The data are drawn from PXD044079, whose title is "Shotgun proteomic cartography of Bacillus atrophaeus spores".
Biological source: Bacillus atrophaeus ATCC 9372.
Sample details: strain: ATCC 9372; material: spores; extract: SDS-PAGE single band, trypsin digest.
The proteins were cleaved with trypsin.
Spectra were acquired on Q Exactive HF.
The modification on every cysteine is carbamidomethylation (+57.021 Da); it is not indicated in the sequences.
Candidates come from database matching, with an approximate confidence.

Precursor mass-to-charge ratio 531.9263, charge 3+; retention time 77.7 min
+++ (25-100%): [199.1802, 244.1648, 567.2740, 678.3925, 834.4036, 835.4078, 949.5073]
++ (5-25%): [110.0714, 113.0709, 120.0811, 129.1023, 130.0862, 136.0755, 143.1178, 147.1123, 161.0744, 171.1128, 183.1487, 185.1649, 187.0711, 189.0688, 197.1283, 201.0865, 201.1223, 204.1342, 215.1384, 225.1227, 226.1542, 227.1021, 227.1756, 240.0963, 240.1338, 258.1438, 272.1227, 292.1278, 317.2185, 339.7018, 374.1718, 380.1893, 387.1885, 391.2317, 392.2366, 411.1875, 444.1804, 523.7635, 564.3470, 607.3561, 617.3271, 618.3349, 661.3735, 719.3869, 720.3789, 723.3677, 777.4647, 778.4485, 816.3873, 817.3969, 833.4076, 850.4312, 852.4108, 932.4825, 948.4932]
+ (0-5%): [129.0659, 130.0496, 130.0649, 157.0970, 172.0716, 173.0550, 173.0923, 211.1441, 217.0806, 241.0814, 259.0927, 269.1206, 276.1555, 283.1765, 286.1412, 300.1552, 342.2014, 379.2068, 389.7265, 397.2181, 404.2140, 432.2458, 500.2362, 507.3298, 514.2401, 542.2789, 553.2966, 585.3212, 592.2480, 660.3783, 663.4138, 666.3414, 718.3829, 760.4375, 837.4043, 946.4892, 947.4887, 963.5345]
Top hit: ELEGLAEEGVYQEK
Probability: 99%
Mods: none; Mass error: +0.1 ppm; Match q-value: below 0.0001; Neutral mass: 1592.757 Da
Peaks accounted for: 834.4036: y7-H2O, 567.2740: y4, 129.1023: y1-H2O, 136.0755: Y immonium, 723.3677: y6, 411.1875: b4-H2O, 147.1123: y1, 852.4108: y7, 387.1885: y3-NH3, 258.1438: y2-H2O, 130.0862: y1-NH3, 225.1227: b2-H2O, 215.1384: a2, 666.3414: y5, 404.2140: y3, 276.1555: y2, 542.2789: b5